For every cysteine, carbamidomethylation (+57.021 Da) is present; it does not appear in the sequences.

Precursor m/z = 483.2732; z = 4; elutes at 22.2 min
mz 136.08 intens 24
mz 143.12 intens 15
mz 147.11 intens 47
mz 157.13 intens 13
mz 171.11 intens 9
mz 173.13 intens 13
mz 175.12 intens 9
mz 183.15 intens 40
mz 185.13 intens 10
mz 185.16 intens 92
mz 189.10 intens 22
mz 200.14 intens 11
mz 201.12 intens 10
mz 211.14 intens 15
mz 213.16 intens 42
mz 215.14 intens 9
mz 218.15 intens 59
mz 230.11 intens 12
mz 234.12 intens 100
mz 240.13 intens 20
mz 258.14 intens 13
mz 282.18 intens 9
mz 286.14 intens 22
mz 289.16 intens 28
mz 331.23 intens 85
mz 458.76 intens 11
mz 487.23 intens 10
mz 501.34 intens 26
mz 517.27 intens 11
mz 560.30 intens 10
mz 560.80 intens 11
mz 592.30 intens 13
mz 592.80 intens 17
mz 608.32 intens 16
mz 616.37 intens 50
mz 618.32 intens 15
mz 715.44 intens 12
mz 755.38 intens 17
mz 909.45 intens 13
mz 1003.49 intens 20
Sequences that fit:
#1 LVEKGKMTQEAVDGILAK (90%)
Monoisotopic mass: 1929.0605 Da
Mass error: +1.7 ppm
Bond coverage: 7 of 17
Order not fixed by the main ion series: L1-V2, E3-A11, G14-I15
Interpreted peaks:
a2+	185.16
y3+	331.23
y2+	218.15
y6+	616.37
y1+	147.11
b2+	213.16
y5+	501.34
internal AVD	286.14
internal EK-H2O	240.13
b11++	608.32
internal AV-CO	143.12
internal EK	258.14
internal LA-CO	157.13
y7+	715.44
internal TQ	230.11
y2-H2O+	200.14
y2-NH3+	201.12
internal LA	185.13
internal AV	171.11

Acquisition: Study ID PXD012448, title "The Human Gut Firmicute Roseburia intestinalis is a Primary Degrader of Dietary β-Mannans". The sample material stems from Roseburia intestinalis L1-82. Protein digestion was performed with trypsin. Fragment spectra were generated by HCD and measured on Q Exactive.